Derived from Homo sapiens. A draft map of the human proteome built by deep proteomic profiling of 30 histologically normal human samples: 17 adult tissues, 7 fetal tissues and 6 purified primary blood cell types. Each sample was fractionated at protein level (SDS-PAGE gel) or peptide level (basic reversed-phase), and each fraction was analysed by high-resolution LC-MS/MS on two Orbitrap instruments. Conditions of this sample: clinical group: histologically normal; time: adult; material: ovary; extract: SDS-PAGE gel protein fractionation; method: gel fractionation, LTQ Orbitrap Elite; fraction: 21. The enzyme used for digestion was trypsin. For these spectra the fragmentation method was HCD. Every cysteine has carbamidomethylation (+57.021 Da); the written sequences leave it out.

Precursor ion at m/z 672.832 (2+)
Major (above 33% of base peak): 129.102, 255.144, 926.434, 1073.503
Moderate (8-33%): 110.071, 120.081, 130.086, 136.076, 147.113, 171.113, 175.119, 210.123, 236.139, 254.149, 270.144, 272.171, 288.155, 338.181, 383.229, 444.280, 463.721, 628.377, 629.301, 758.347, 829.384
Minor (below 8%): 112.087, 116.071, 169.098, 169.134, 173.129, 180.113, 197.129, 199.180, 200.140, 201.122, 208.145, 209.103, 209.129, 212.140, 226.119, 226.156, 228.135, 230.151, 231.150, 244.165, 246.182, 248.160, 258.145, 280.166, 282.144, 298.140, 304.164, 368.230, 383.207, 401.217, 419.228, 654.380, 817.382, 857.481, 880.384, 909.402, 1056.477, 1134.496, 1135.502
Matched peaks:
112.09 → Imm-R-NH3
116.07 → a1
120.08 → Imm-F
136.08 → Imm-Y
169.10 → PA internal
175.12 → y1
244.17 → a2
254.15 → b2-H2O
298.14 → PAE internal
338.18 → y2
401.22 → b3-H2O
419.23 → b3
463.72 → y7++
629.30 → y4
758.35 → y5
829.38 → y6
909.40 → y7-NH3
926.43 → y7
1056.48 → y8-NH3
1073.50 → y8
Candidate: (+42.01)-TKFPAEQYYR 99%
Modifications: acetylation on the N-terminus; Calculated mass: 1343.6510 Da; Explained intensity: 48%; Protein match: Translin (TSN, Q15631); Residues: 77-86; Protein's organism: Homo sapiens; Residues whose order the peaks leave open: T1-K2, Q7-Y8